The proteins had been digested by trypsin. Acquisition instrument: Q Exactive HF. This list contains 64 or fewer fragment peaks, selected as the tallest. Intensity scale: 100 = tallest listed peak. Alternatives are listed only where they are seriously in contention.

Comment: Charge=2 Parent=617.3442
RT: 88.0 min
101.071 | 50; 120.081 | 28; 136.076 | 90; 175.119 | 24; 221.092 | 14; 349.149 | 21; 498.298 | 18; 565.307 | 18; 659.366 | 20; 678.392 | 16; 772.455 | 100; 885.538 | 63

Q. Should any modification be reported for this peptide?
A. No modification to report.

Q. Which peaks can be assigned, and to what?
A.
  175.12 y1
  659.37 y5
  772.46 y6
  885.54 y7
  221.09 b2
  349.15 b3
  498.30 y8-H2O^2
  101.07 imm. Q
  136.08 imm. Y

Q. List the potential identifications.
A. YGQLLEELLR [0.99]

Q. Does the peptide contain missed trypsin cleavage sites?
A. Missed cleavages: none.

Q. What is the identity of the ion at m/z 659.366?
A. What appears at m/z 659.366 is y5, namely the last 5 residues (EELLR), charge 1+.